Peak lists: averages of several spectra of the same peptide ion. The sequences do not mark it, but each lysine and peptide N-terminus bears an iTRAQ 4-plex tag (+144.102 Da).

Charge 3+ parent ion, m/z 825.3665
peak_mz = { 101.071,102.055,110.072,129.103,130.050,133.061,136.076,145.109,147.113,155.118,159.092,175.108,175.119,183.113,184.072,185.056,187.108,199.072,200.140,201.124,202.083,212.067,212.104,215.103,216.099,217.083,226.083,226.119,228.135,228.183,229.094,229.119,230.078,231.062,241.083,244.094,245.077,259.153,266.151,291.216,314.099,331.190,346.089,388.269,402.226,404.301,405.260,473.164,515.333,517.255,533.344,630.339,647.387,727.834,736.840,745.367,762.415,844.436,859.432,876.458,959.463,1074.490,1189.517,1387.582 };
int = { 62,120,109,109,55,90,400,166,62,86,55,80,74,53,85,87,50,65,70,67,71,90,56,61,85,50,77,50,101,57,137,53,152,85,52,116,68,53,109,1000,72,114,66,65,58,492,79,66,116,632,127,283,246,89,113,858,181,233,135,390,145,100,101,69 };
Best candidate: WADIDVDDDES[Phospho]INDNEIK - 0.99
Mods: phosphorylation on S11
Calculated mass: 2473.0777 Da
Bonds covered: 15 of 17
Residues the ladder does not order: E10-I12
Peaks accounted for: 291.22 y1, 404.30 y2, 533.34 y3, 647.39 y4, 762.42 y5, 876.46 y6, 331.19 b1, 402.23 b2, 517.26 b3, 630.34 b4, 745.37 b5, 844.44 b6, 959.46 b7, 1074.49 b8, 1189.52 b9, 515.33 y3-18, 859.43 y6-17, 1387.58 b11-98, 187.11 DV-28 internal, 200.14 IN-28 internal, 201.12 DI-28 internal, 202.08 ND-28 internal, 215.10 DV internal, 216.10 NE-28 internal, 217.08 DE-28 internal, 226.08 NE-18 internal, 228.14 IN internal, 229.12 DI internal, 230.08 ND internal, 231.06 DD internal, 244.09 NE internal, 245.08 DE internal, 346.09 DDD internal, 473.16 NDNE internal, 102.06 Imm-E, 159.09 Imm-W, 145.11 cleaved tag

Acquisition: Sample origin: Plasmodium falciparum. Fragmented by HCD.